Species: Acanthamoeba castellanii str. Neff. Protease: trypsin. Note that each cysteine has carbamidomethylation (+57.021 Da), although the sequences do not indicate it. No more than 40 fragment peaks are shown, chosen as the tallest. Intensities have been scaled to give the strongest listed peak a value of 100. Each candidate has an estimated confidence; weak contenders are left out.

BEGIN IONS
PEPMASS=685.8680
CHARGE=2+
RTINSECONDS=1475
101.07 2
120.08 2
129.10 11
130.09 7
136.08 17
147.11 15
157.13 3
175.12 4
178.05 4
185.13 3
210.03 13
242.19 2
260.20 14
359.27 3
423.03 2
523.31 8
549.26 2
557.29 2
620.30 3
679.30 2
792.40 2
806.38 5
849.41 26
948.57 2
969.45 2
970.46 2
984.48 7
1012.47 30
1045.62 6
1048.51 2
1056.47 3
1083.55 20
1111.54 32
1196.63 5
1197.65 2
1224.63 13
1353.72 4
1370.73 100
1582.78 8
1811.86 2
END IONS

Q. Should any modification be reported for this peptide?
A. None.

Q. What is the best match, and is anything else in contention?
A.
1. REYETLGYVLK [99%]

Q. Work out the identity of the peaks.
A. {"129.10": "y1-H2O", "130.09": "y1-NH3", "136.08": "Imm-Y", "147.11": "y1", "242.19": "y2-H2O", "260.20": "y2", "359.27": "y3", "679.30": "b5", "849.41": "b7", "984.48": "a8", "1012.47": "b8", "1083.55": "a9", "1111.54": "b9", "1196.63": "y10-H2O", "1224.63": "b10", "1370.73": "parent"}